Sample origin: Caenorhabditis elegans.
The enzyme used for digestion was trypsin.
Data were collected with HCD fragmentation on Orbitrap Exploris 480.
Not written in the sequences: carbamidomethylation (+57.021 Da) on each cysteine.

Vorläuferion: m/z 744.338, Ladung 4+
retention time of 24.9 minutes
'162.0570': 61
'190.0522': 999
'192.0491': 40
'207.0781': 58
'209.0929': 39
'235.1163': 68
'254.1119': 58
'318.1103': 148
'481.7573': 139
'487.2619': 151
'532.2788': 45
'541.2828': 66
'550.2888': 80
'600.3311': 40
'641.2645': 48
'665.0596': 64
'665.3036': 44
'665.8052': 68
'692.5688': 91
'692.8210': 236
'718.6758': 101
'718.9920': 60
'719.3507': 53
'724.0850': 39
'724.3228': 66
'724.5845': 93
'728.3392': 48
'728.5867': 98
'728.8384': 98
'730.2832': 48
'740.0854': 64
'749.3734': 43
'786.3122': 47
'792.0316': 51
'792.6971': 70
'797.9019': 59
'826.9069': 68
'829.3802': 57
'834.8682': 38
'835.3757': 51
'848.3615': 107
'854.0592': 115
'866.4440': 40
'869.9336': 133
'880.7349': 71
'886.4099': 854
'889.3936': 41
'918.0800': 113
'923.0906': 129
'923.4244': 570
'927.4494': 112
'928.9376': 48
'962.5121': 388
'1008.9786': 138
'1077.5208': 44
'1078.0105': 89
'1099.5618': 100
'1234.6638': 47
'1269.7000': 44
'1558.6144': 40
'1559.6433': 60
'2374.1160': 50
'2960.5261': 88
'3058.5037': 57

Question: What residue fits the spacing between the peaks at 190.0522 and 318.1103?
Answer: The difference is 128.0581, which corresponds to glutamine (Q), residue mass 128.0586.

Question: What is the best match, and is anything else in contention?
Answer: (+42.01)-M(+15.99)QPGEGYHYDSGPNNAVHPHQLPAGSR
Probability: 0.99

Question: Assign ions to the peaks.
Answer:
ion	m/z
a1	162.0570
b1	190.0522
internal HP	235.1163
b2-CH4SO	254.1119
b2	318.1103
y9(2+)	481.7573
y5	487.2619
y15(3+)	532.2788
y10-H2O(2+)	541.2828
y10(2+)	550.2888
internal PGEGYH	641.2645
y25(4+)	665.0596
y20(3+)	718.6758
p-CH4SO(4+)	728.3392
p-CH4SO(4+) isotope	728.5867
p-CH4SO(4+) 2nd isotope	728.8384
b13-H2O(2+)	730.2832
p-NH3(4+)	740.0854
y14(2+)	749.3734
y22(3+)	792.0316
y15(2+)	797.9019
y24(3+)	854.0592
y17(2+)	869.9336
y25(3+)	886.4099
y18(2+)	927.4494
y9	962.5121
y19(2+)	1008.9786
y20(2+)	1077.5208
y10	1099.5618
y12	1269.7000
y22	2374.1160